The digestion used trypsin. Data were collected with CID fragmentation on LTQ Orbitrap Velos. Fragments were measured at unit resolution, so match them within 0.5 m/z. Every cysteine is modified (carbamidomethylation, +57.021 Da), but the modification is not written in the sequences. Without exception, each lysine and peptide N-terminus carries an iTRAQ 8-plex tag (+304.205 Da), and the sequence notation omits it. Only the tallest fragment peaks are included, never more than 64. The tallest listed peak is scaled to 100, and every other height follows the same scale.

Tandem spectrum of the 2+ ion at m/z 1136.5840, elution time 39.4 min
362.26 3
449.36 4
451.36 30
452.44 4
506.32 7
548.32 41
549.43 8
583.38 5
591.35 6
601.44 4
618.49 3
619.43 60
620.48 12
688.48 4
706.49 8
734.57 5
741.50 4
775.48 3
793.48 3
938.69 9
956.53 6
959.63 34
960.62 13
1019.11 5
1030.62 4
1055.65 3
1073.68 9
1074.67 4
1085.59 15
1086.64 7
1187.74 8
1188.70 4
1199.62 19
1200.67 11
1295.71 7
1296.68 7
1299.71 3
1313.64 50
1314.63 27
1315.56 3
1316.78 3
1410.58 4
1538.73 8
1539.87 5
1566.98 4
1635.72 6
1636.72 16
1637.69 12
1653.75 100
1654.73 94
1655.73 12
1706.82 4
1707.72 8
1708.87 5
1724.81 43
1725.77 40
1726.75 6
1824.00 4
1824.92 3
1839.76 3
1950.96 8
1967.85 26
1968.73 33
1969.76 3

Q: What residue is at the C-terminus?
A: Lysine, written K.

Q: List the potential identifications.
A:
* GSGISSYENNPQDAPK | 99%

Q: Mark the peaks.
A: b1 362.26; b2 449.36; y1 451.36; y1 iso1 452.44; b3 506.32; y2 548.32; y2 iso1 549.43; a4 591.35; y3 or b4 619.43; b5-H2O 688.48; b5 706.49; y4 734.57; b6-H2O 775.48; b6 793.48; b7-H2O 938.69; b7 956.53; y6 959.63; y6 iso1 960.62; y7-H2O 1055.65; y7 1073.68; y7 iso1 1074.67; b8 1085.59; b8 iso1 1086.64; y8 1187.74; y8 iso1 1188.70; b9 1199.62; b9 iso1 1200.67; b10-H2O 1295.71; b10-NH3 1296.68; y9-NH3 1299.71; b10 1313.64; b10 iso1 1314.63; b11 1410.58; b12 1538.73; b12 iso1 1539.87; b13-NH3 or y12-NH3 1636.72; y12 or b13 1653.75; b14-H2O 1706.82; b14-NH3 1707.72; b14-NH3 iso1 1708.87; b14 1724.81; b14 iso1 1725.77; y14 1824.00; y14 iso1 1824.92